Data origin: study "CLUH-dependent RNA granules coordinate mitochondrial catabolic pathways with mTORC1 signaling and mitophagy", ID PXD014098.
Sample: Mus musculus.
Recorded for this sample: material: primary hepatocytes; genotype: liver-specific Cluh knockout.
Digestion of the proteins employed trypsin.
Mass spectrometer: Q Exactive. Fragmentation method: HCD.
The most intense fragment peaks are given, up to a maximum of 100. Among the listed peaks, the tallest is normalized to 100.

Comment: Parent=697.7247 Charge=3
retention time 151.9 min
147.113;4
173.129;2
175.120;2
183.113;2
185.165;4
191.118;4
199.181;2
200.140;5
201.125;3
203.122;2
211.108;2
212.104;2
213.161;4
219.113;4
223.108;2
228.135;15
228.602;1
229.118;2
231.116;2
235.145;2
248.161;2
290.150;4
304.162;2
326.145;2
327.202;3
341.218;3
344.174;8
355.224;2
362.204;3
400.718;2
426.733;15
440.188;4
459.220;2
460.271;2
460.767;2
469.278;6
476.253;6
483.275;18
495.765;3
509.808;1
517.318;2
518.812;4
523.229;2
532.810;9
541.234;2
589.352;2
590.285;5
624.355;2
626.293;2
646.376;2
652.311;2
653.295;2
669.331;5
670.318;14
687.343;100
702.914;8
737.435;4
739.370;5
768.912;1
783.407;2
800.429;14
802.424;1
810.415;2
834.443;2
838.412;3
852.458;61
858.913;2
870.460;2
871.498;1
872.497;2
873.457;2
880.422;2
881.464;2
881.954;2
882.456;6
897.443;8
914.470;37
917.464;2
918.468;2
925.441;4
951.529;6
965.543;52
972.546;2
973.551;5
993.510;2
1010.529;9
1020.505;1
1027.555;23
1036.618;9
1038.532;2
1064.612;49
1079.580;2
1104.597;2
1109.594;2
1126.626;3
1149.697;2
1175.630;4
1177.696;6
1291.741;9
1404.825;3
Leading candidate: LIRD(-18.01)GSIDLVINLPNNNTK
P(correct): 55%
Could also be: LIRDGS(-18.01)IDLVINLPNNNTK, probability 20%; LIRDGSID(-18.01)LVINLPNNNTK, probability 10%
Source protein: Carbamoyl-phosphate synthase [ammonia], mitochondrial (Cps1, Q8C196); Location: 1426-1444; Taxon: Mus musculus; Observed mass: 2090.152 Da
What each peak is, assuming the first: 147.113 y1; 173.129 internal SI-CO; 183.113 internal SI-H2O; 185.165 internal LV-CO; 199.181 a2; 200.140 internal IN-CO; 201.125 internal SI; 212.104 internal PN; 213.161 internal LV; 228.135 internal IN; 229.118 internal ID; 248.161 y2; 304.162 b6-NH3++; 326.145 internal PNN; 327.202 internal VIN; 341.218 internal INL; 344.174 y6++; 362.204 y3; 400.718 y7++; 426.733 b8++; 440.188 internal PNNN; 459.220 y4-NH3; 483.275 b9++; 532.810 b10++; 541.234 internal PNNNT; 589.352 b11++; 590.285 y5; 646.376 b12++; 669.331 y6-H2O; 670.318 y6-NH3; 687.343 y6; 702.914 b13++; 737.435 b7; 783.407 y7-NH3; 800.429 y7; 834.443 b8-H2O; 852.458 b8; 897.443 y8-NH3; 914.470 y8; 965.543 b9; 1010.529 y9-NH3; 1027.555 y9; 1036.618 a10; 1064.612 b10; 1109.594 y10-NH3; 1126.626 y10; 1149.697 a11; 1177.696 b11; 1291.741 b12; 1404.825 b13